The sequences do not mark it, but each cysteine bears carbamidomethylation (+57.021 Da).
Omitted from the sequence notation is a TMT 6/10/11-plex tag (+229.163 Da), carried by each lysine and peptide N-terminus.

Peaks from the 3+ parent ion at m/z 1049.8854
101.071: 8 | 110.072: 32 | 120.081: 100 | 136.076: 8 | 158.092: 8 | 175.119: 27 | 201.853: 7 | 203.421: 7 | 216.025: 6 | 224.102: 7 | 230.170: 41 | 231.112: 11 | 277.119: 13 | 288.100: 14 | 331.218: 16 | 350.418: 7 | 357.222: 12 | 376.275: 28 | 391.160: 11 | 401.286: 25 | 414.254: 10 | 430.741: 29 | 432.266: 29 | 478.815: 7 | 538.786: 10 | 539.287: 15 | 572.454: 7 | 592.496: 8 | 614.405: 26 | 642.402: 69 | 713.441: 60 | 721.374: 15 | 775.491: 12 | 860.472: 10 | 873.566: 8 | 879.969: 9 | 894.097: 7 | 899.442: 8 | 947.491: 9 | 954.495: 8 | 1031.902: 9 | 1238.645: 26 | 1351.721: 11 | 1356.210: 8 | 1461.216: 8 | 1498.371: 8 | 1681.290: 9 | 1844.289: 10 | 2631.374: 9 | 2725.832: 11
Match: TTPIAM(+15.99)SFAQFENILGINAHTEDLLR (90%)
Mods: oxidation on M6; Mass error: +2.2 ppm; Intensity explained: 63%; Measured neutral mass: 3146.634 Da; Residues whose order the peaks leave open: P3-I4, F8-I14, G16-N18, A19-D23
Peak labels: 175.119 (y1), 401.286 (y3), 954.495 (y8), 1238.645 (y11), 1351.721 (y12), 331.218 (b1), 432.266 (b2), 642.402 (b4), 713.441 (b5), 860.472 (b6), 947.491 (b7), 158.092 (y1-NH3), 414.254 (b2-H2O), 614.405 (a4), 277.119 (int FE), 391.160 (int FEN), 101.071 (imm(Q)), 110.072 (imm(H)), 120.081 (imm(F)), 230.170 (intact tag)

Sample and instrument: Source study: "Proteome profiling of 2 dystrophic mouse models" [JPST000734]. The material is from Mus musculus. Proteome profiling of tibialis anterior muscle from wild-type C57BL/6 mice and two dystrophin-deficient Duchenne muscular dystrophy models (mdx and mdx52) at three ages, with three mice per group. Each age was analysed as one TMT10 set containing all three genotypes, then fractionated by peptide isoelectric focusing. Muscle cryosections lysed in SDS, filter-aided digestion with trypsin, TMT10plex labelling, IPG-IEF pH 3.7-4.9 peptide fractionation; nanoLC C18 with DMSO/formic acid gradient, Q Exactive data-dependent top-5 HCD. Sample conditions: strain: C57BL/6 background; material: tibialis anterior muscle; health: mixed: healthy and Duchenne muscular dystrophy models; multiplexed genotypes: wild type, mdx, mdx52 (3 mice each); fraction: IEF fraction 58. The enzyme used for digestion was trypsin. Which instrument and fragmentation? Q Exactive and HCD.